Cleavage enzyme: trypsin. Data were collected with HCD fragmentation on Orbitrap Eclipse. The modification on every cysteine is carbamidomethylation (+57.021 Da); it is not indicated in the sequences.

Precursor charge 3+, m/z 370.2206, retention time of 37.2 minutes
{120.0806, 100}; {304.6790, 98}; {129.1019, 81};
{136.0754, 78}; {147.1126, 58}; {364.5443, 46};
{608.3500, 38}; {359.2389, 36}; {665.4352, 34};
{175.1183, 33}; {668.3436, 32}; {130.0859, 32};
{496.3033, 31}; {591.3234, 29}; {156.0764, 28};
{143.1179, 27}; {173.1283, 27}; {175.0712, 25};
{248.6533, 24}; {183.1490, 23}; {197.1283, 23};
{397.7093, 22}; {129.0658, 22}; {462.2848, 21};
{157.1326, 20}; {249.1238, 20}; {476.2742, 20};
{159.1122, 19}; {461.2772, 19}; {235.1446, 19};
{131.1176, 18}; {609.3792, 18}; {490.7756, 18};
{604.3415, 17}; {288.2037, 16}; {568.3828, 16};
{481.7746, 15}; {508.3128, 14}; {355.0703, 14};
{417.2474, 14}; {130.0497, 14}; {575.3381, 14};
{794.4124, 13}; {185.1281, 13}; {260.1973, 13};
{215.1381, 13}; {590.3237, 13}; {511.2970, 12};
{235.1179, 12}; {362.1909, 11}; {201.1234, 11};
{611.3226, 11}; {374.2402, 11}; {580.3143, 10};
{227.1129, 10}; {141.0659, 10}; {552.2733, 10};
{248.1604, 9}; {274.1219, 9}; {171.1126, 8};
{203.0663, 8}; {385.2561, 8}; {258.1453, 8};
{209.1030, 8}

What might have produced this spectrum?
KEELLHALR
Match confidence: confident, 99%
Could also be: none close

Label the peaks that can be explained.
mz,ion
175.12,y1
248.65,y4^2+
258.15,b2
288.20,y2
359.24,y3
364.54,precursor-NH3^3+
417.25,y7-H2O^2+
481.77,y8-H2O^2+
490.78,y8^2+
496.30,y4
609.38,y5
Further peaks fit a co-eluting peptide: DSIADPHNLK (3+, m/z 370.52): y1 147.11, b2 203.07, y2 260.20, y3 374.24, y4 511.30, y5 608.35, y7 794.41